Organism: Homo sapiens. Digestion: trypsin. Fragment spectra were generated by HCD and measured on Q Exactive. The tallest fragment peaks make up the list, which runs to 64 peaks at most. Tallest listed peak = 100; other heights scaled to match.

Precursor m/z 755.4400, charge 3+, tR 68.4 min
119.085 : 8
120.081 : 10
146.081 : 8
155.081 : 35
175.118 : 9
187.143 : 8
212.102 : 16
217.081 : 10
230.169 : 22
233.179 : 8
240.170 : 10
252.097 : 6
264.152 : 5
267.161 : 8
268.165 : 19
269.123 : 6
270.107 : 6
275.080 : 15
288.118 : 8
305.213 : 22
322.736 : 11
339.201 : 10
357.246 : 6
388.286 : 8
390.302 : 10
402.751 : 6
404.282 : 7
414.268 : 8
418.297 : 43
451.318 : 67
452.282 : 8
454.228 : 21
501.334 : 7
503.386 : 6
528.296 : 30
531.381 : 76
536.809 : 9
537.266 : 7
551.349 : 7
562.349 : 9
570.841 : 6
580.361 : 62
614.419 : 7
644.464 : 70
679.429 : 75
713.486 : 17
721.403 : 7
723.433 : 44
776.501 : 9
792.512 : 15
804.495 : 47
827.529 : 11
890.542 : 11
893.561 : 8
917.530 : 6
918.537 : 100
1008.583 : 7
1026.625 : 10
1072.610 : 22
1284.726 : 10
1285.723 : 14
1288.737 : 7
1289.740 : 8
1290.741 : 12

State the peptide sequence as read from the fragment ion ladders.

The precursor at m/z 755.4400 with charge 3+ has a neutral mass of 2263.298 Da.

y fragments, read from the C-terminus, starting with one water and one proton (19.018):
y1 451.318: +432.300 = K(+304.21)
y2 580.361: +129.043 = E
y3 679.429: +99.068 = V
y4 792.512: +113.083 = L/I
y5 893.561: +101.049 = T
y6 1008.583: +115.022 = D
Gap from the last y ion to MH+: 1255.72 = a stretch of undetermined residues

The b ladder begins at 1.007 (a proton) and is read from the N-terminus:
b1 418.297: +417.290 = L/I with the terminal +304.21
b2 531.381: +113.084 = L/I
b3 644.464: +113.083 = L/I
b4 804.495: +160.031 = C(+57.02)
b5 918.537: +114.042 = N
b7 1072.610: +154.073 = a gap that could be G + P

b 1072.610 plus y 1008.583 differs from the neutral mass plus two protons by 184.12 = a gap that could be A + L/I

Combined: (tmtpro)-LLLC(cam)N{154.073}{184.12}DTLVEK(tmtpro). These steps give only the mass of each gap. Any L could be I.

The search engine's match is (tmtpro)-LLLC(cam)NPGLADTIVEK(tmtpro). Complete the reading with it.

154.073 = PG (calculated 154.074)
184.12 = LA (calculated 184.121)
The whole peptide comes to 2263.311 Da, against 2263.298 measured.

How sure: 90%
Interpreted peaks:
451.318	y1
580.361	y2
679.429	y3
792.512	y4
893.561	y5
1008.583	y6
418.297	b1
531.381	b2
644.464	b3
804.495	b4
918.537	b5
1072.610	b7
562.349	y2-H2O
390.302	a1
503.386	a2
776.501	a4
890.542	a5
155.081	internal-PG
212.102	internal-NP
217.081	internal-DT
268.165	internal-PGL
269.123	internal-NPG
270.107	internal-ADT-H2O
275.080	internal-C(cam)N
288.118	internal-ADT
339.201	internal-PGLA
454.228	internal-PGLAD
305.213	cleaved tag